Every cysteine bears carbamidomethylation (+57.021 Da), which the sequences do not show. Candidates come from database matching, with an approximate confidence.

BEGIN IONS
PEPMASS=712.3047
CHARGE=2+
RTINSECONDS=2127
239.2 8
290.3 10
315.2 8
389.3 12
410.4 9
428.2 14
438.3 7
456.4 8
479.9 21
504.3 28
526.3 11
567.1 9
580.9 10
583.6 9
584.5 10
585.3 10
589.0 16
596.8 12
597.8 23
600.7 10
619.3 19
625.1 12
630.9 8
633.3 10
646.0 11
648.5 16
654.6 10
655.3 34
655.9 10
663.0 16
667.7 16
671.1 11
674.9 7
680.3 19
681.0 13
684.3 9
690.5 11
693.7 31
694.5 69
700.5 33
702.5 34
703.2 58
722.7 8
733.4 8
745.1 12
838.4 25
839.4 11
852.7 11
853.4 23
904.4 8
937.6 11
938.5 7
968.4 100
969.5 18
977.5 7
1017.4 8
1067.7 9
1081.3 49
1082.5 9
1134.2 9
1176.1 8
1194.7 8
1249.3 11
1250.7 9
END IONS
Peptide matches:
- GGDLLDM[Oxidation]SDDVDR	very strong
PTMs: oxidation on M7; Calculated monoisotopic mass: 1422.5933 Da; Bonds covered: 10 of 12; Measured neutral mass: 1422.595 Da; Residues the ladder does not order: M7-S8
Fragment annotation:
290.3	y2
315.2	a4
389.3	y3
428.2	a5
438.3	b5-H2O
456.4	b5
504.3	y4
597.8	y10++
619.3	y5
655.3	y11++
674.9	y12-H2O++
700.5	b7-H2O
703.2	precursor-H2O++
853.4	y7
968.4	y8
969.5	y8 M+1
1017.4	b10-H2O
1081.3	y9
1082.5	y9 M+1
1194.7	y10
1249.3	b12

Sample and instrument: Derived from Verticillium longisporum. The study compares the secreted proteins (exoproteome) of the vascular plant pathogen Verticillium longisporum grown in different media, including non-plant media, pectin-rich simulated xylem medium and xylem sap extracted from Brassica napus. Pre-grown mycelium was shifted into each medium for four days, and supernatant proteins were analysed by gel-based label-free LC-MS/MS. Proteolysis: trypsin. Mass spectrometer: LTQ Orbitrap Velos. Fragmentation method: CID. Fragment masses are of low resolution, good to about 0.5 m/z.